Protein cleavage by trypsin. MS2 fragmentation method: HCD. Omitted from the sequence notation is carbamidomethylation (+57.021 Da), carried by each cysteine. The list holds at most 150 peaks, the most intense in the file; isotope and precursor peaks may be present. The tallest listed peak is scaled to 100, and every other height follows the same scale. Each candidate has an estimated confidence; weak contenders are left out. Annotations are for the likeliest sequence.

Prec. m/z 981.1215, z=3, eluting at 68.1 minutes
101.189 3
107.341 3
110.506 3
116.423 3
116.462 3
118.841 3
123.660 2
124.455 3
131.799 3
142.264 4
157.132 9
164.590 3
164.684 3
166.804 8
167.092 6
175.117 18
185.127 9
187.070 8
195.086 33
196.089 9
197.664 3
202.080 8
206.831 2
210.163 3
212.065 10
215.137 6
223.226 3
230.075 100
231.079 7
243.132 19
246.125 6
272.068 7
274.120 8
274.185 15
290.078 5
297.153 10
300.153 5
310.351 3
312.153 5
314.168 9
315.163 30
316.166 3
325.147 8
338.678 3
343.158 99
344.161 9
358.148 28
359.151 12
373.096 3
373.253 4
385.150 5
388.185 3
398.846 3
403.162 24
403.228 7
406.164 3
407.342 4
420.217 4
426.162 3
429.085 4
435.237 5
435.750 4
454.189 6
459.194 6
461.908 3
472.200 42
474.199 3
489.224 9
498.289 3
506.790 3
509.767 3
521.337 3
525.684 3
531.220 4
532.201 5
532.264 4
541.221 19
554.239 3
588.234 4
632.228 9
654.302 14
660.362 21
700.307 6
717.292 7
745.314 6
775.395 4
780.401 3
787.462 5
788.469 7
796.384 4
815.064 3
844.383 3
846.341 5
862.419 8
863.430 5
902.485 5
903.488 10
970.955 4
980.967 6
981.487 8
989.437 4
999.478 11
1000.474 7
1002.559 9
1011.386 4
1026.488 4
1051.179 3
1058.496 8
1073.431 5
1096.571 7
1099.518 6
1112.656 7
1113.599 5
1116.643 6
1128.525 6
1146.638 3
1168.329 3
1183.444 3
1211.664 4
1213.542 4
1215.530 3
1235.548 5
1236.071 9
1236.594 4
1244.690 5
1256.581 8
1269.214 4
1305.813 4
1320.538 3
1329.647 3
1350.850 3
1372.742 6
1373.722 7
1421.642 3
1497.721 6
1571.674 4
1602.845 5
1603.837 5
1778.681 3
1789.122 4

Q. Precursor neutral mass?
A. 2940.343 Da, calculated as (m/z − 1.00728) × 3.

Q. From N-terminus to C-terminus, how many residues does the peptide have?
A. 24 amino acid residues.

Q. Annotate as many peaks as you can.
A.
  230.08 b2
  343.16 b3
  472.20 b4
  315.16 a3
  403.16 LEC internal
  660.36 y5
  243.13 LE internal
  175.12 y1
  274.19 y2
  999.48 y8
  212.07 b2-18
  344.16 b3 iso1
  314.17 ALE internal
  632.23 b5
  157.13 AL-28 internal
  185.13 AL internal
  1256.58 y10
  202.08 a2
  862.42 y7
  274.12 CL internal
  325.15 b3-18
  272.07 EC-18 internal
  231.08 b2 iso1
  1000.47 y8 iso1
  403.23 y3
  215.14 LE-28 internal
  246.13 CL-28 internal
  1128.53 y9
  745.31 b6
  1497.72 y12
  454.19 b4-18
  290.08 EC internal
  863.43 y7 iso1
  385.15 LEC-18 internal
  532.20 ECLE internal
  775.40 y6
  532.26 y4
  531.22 CLEQ internal
  474.20 ALEC internal
  316.17 a3 iso1

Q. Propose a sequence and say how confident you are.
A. [+43.0058]-DALECLEQAEEIIQQEHSDKEEVR 0.99

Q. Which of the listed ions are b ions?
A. b2, b3, b4, b5 and b6.